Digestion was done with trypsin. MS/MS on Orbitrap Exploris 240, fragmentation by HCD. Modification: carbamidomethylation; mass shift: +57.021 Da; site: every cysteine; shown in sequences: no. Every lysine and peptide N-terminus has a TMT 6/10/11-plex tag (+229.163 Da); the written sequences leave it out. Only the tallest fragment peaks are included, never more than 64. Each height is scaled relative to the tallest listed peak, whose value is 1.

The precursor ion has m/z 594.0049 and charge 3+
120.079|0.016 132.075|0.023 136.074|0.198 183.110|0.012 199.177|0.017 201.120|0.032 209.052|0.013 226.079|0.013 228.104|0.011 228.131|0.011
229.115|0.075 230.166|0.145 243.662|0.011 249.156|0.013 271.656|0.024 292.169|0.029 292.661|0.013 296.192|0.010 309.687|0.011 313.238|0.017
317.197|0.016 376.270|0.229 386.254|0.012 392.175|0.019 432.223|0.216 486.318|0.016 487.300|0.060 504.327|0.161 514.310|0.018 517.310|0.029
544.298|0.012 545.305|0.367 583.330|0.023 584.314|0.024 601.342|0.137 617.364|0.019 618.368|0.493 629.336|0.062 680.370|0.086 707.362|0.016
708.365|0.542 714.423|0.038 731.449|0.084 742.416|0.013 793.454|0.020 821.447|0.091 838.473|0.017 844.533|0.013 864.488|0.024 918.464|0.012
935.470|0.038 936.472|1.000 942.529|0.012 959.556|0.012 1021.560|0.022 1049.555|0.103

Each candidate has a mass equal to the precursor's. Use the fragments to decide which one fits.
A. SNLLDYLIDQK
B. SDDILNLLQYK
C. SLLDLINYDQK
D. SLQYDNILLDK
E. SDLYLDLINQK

E, which is SDLYLDLINQK. Ion types: b and y; matched: 3 for A, 3 for B, 3 for C, 2 for D and 14 for E.

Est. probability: 99%
Ions assigned: 376.270 is y1, 504.327 is y2, 618.368 is y3, 309.687 is y3++, 731.449 is y4, 844.533 is y5, 959.556 is y6, 317.197 is b1, 432.223 is b2, 545.305 is b3, 708.365 is b4, 821.447 is b5, 936.472 is b6, 1049.555 is b7, 486.318 is y2-H2O, 487.300 is y2-NH3, 601.342 is y3-NH3, 714.423 is y4-NH3, 942.529 is y6-NH3, 918.464 is b6-H2O, 517.310 is a3, 680.370 is a4, 793.454 is a5, 1021.560 is a7, 201.120 is int. DL-CO, 228.131 is int. IN, 229.115 is int. DL, 392.175 is int. DLY, 136.074 is imm. Y, 230.166 is cleaved tag